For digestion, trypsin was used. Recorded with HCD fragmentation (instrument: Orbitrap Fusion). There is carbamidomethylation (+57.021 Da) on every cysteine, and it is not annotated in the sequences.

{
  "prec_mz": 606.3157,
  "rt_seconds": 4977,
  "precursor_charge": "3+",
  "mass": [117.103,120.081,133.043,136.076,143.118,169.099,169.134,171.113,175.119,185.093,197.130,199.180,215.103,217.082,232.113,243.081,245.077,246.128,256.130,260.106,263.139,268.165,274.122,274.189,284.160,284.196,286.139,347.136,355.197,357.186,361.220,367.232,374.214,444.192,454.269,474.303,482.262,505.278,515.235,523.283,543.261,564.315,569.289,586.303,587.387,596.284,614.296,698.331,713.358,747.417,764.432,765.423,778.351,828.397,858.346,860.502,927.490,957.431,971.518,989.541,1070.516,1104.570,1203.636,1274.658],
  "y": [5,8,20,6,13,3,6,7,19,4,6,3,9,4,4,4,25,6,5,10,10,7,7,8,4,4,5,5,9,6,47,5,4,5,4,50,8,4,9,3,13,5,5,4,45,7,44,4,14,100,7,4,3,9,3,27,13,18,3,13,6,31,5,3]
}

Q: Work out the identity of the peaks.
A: 747.417 y6, 474.303 y4, 361.220 y3, 587.387 y5, 614.296 b6, 1104.570 y9, 860.502 y7, 245.077 int(DE), 133.043 immonium C(cam), 175.119 y1, 957.431 b9, 713.358 b7, 989.541 y8, 543.261 b5, 260.106 b2, 215.103 int(VD), 828.397 b8, 355.197 int(SPVA), 482.262 int(PVAVD), 274.189 y2, 268.165 int(PVA), 274.122 int(LC), 596.284 b6-H2O, 246.128 int(LC-CO), 1070.516 b10, 169.134 int(PV-CO), 197.130 int(PV), 367.232 int(PVAV), 286.139 int(AVD), 347.136 b3, 444.192 b4, 1203.636 y10, 284.160 int(SPV), 374.214 y6++, 586.303 a6, 232.113 a2, 217.082 int(DE-CO), 185.093 int(SP)

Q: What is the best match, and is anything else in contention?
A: VCSPVAVDELCLLSVR - 0.99
Likely co-fragmented peptide: LGIYTVLFER (2+), giving 171.113 b2, 284.196 b3, 564.315 y4, 764.432 y6, 927.490 y7